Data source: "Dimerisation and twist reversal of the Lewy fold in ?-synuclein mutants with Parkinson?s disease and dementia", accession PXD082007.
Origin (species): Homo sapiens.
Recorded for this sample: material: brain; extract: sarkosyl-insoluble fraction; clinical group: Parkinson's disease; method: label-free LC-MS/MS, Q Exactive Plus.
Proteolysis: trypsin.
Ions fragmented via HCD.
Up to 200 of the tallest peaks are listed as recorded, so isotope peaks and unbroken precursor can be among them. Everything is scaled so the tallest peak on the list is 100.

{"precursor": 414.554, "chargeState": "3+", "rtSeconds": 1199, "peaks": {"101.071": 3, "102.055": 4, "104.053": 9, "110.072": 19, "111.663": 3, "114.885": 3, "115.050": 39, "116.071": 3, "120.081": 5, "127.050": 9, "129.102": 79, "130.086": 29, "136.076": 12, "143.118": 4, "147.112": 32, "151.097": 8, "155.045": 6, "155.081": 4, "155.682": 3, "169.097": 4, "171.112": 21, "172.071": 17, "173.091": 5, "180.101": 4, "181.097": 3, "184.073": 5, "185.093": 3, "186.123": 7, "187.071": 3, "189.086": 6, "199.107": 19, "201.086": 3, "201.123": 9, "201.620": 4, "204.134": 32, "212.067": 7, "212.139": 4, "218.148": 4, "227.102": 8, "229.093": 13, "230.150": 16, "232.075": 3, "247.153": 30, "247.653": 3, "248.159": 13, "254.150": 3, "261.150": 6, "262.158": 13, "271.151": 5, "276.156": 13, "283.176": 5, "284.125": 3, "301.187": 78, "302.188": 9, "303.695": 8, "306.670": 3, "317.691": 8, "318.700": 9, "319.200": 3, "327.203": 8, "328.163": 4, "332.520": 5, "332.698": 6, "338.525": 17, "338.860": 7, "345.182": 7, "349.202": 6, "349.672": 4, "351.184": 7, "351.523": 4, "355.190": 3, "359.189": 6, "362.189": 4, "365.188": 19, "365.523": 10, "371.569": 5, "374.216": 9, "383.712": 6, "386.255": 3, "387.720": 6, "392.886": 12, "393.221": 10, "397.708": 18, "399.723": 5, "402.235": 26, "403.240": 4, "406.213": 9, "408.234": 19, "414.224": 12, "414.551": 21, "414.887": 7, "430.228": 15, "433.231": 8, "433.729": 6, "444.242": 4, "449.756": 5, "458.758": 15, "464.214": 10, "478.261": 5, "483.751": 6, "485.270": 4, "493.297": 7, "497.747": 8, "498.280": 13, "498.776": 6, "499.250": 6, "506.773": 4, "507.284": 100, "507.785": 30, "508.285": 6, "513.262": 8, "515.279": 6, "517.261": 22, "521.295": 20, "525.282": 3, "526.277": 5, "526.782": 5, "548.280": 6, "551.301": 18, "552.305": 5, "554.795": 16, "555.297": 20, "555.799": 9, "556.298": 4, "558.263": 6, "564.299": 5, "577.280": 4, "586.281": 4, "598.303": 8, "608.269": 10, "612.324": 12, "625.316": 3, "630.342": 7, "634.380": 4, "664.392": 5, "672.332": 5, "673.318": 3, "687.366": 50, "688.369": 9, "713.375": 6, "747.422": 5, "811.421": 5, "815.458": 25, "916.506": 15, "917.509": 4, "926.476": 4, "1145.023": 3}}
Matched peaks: 115.050: b(2) | 129.102: y(1)-H2O | 130.086: y(1)-NH3 | 143.118: GL-CO internal | 147.112: y(1) | 151.097: y(3)^2 | 155.081: PG internal | 171.112: GL internal | 172.071: GN internal | 181.097: PT-H2O internal | 186.123: y(2)-H2O | 199.107: PT internal | 201.620: y(4)^2 | 204.134: y(2) | 212.067: b(3)-NH3 | 212.139: TK-H2O internal | 229.093: b(3) | 230.150: TK internal | 283.176: y(3)-H2O | 301.187: y(3) | 302.188: y(3)+i | 306.670: y(6)-H2O^2 | 327.203: PTK internal | 338.525: y(10)^3 | 338.860: y(10)^3+i | 399.723: y(8)-NH3^2 | 402.235: y(4) | 403.240: y(4)+i | 408.234: y(8)^2 | 414.551: precursor^3 | 414.887: precursor^3+i | 449.756: y(9)-H2O^2 | 458.758: y(9)^2 | 498.280: y(10)-H2O^2 | 499.250: y(5)-H2O | 507.284: y(10)^2 | 507.785: y(10)^2+i | 508.285: y(10)^2+2i | 517.261: y(5) | 548.280: b(12)^2 | 630.342: y(6) | 687.366: y(7) | 688.369: y(7)+i | 815.458: y(8) | 916.506: y(9) | 917.509: y(9)+i
Candidates:
* GGNPTKGLDTPGK [high]
Modified residues: none
Elemental formula: C52H88N16O19
Theoretical neutral mass: 1240.6412 Da
Intensity explained: 54%
Observed mass: 1240.640 Da